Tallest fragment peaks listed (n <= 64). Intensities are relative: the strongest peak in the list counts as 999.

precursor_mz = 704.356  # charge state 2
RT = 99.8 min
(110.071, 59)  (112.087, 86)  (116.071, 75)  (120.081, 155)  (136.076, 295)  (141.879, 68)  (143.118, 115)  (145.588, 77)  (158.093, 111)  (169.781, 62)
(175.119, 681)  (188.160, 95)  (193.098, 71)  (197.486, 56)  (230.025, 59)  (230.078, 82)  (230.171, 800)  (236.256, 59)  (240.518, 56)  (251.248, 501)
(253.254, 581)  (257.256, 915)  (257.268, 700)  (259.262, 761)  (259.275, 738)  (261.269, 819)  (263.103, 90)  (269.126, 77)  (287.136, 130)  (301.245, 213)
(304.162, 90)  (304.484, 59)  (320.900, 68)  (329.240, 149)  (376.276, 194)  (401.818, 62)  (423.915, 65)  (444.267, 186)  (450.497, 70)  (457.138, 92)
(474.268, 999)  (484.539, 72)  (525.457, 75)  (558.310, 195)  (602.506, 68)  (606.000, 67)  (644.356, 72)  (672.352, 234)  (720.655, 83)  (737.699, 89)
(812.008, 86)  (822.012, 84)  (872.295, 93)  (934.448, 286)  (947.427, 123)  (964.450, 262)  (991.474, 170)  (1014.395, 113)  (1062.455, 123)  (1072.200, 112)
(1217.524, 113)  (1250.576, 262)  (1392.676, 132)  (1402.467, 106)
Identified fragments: R-NH3 immonium at 112.09, F immonium at 120.08, y1-NH3+ at 158.09, y1+ at 175.12, tag ion at 230.17, y2-NH3+ at 287.14, a1+ at 301.25, y2+ at 304.16, b1+ at 329.24, b2+ at 444.27, y4+ at 474.27, b3+ at 558.31, a4+ at 644.36, b4+ at 672.35, b6+ at 934.45, y8-NH3+ at 947.43, y8+ at 964.45, b7+ at 991.47, y9-NH3+ at 1062.46
Match: [+229.1629]-VDNNFDGLER
Confidence in the match: confident
Next best: none found
PTMs: a TMT 6/10/11-plex tag on the N-terminus | Elemental formula: C57[13C]4H95N16[15N]O21 | Share of listed intensity explained: 37% | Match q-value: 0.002 | Source protein: Meckel syndrome type 1 protein (MGAL_10B081071, A0A8B6EQW3) | Location: 83-92 | Protein's organism: Mytilus galloprovincialis | Stretches of unproven order: F5-D6

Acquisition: Species sampled: Mytilus galloprovincialis. Sample conditions: material: oocytes; multiplexed conditions: seawater control, DMSO 1.5 M, ethylene glycol 1.5 M, each cryoprotectant with flash freezing or monitored slow freezing; fraction: 2. Digestion enzyme: trypsin. What were the spectra measured on? LTQ Orbitrap Elite.